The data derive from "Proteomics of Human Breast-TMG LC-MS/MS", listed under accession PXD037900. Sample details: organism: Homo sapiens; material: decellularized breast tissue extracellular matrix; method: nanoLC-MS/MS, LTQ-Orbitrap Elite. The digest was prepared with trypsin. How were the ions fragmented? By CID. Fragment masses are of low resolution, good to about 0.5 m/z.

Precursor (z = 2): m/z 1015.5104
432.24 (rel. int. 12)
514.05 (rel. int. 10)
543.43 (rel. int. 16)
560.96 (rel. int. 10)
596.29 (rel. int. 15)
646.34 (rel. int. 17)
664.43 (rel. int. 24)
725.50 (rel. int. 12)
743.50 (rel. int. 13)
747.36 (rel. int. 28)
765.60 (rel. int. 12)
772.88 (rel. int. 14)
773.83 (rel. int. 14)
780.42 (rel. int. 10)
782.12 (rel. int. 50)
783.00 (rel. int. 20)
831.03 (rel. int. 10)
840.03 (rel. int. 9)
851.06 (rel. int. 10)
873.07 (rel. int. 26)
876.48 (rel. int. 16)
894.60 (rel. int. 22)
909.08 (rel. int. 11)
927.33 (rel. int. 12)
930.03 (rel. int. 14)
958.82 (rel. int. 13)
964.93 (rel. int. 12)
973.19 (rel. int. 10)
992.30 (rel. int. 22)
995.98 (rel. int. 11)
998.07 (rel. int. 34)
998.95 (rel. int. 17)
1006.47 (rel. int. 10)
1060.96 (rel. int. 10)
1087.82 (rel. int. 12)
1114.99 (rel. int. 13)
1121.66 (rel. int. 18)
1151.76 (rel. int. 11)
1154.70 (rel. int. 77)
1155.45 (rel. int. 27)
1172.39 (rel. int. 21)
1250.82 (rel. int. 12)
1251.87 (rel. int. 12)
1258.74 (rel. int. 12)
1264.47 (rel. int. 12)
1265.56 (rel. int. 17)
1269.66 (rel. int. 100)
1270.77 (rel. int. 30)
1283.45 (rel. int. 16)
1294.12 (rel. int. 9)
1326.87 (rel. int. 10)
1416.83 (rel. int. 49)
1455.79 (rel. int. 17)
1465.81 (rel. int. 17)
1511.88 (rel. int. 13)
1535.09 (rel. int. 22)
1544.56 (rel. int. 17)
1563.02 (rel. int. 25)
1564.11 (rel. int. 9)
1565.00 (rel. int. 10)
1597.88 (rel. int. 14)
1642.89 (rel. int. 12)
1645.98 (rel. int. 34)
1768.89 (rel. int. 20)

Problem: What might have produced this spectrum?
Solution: TIAVTQFDPYFTVDGISR (99%)

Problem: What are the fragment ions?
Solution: [(432.24, "y4"), (596.29, "b6-18"), (646.34, "y6"), (743.50, "b7-18"), (747.36, "y7"), (772.88, "y13^2"), (873.07, "y15^2"), (876.48, "b8"), (894.60, "y8"), (1006.47, "precursor-18^2"), (1154.70, "y10"), (1265.56, "b11-18"), (1269.66, "y11"), (1270.77, "y11 13C"), (1416.83, "y12"), (1465.81, "b13-18"), (1544.56, "y13"), (1645.98, "y14"), (1768.89, "b16")]

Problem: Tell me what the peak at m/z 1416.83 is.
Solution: m/z 1416.83 corresponds to y12, i.e. the last 12 residues (FDPYFTVDGISR), charge 1+.

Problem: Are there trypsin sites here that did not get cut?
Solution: Zero missed sites.

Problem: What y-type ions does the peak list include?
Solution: y4, y6, y7, y8, y10, y11, y12, y13, y14 and y15.